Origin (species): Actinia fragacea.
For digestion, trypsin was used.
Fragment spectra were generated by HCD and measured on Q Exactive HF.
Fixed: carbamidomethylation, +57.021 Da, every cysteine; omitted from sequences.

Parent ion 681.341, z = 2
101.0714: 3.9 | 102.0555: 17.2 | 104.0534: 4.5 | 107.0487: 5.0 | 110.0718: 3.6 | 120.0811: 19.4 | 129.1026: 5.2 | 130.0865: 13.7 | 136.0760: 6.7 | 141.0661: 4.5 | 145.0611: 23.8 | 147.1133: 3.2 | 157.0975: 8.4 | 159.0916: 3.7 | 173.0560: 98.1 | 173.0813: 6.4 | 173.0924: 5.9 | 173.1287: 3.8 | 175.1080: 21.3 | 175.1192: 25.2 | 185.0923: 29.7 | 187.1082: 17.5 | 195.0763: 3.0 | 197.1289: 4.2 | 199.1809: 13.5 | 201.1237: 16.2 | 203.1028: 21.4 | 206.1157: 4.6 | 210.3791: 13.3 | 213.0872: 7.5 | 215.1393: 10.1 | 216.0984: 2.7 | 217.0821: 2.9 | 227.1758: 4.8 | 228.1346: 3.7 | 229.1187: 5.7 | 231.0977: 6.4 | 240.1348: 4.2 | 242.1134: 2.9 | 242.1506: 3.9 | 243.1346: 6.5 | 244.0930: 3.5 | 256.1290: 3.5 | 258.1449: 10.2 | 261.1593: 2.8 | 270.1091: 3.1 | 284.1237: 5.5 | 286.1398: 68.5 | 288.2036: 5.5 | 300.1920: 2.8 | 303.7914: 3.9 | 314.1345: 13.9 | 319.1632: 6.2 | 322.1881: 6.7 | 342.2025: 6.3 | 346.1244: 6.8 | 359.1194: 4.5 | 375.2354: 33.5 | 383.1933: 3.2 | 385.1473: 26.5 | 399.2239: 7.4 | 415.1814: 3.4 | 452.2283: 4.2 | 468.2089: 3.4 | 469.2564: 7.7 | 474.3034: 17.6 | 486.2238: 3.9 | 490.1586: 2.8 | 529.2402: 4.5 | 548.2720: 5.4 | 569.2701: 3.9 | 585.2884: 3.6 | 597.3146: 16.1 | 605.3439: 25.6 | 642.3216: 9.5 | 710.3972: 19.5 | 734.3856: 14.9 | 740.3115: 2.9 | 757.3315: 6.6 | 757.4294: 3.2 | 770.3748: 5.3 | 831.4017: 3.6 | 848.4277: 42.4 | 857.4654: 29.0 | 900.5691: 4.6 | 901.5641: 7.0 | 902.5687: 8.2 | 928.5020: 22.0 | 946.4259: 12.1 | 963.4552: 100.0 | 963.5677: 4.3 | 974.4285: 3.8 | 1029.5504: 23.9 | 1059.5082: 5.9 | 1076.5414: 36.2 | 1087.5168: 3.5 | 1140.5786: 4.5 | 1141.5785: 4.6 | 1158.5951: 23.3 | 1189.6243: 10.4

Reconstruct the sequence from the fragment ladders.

From precursor m/z 681.341 and charge 2+, the neutral mass comes to 1360.667 Da.

Beginning at water plus a proton (19.018), read the y ions from the C-terminus:
y1 175.1192: +156.1014 = R
y2 288.2036: +113.0844 = L/I
y3 375.2354: +87.0318 = S
y4 474.3034: +99.0680 = V
y5 605.3439: +131.0405 = M
y6 734.3856: +129.0417 = E
y7 848.4277: +114.0421 = N
y8 963.4552: +115.0275 = D
y9 1076.5414: +113.0862 = L/I
y10 1189.6243: +113.0829 = L/I
Subtracting the last y ion from MH+: 172.05 = possibly D + G (order not shown)

b ions in order from the N-terminus, measured from a proton (1.007):
b ion 173.0560: +172.0487 = possibly D + G (order not shown)
b ion 286.1398: +113.0838 = L/I
b ion 399.2239: +113.0841 = L/I
b ion 757.3315: +358.1076 = a gap of unknown composition

These steps get as far as <gap 172.0487>LLDNEMVSLR, leaving the gaps open. Read L as L or I.

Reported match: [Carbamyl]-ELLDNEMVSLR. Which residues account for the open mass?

[Carbamyl]-E weighs 172.048, for the gap of 172.0487.
The peptide's calculated mass is 1360.666 Da.

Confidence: 90%
Fragment annotation:
102.0555	imm(E)
104.0534	imm(M)
145.0611	a1
173.0560	b1
173.1287	int(SL-CO)
175.1192	y1
187.1082	int(VS)
199.1809	int(LL-CO)
201.1237	int(SL)
216.0984	int(NE-CO)
227.1758	int(LL)
229.1187	int(LD)
244.0930	int(NE)
258.1449	a2
286.1398	b2
288.2036	y2
300.1920	int(VSL)
342.2025	int(LLD)
359.1194	int(DNE)
375.2354	y3
399.2239	b3
474.3034	y4
490.1586	int(DNEM)
605.3439	y5
734.3856	y6
740.3115	b6-NH3
757.3315	b6
831.4017	y7-NH3
848.4277	y7
946.4259	y8-NH3
963.4552	y8
1059.5082	y9-NH3
1076.5414	y9
1189.6243	y10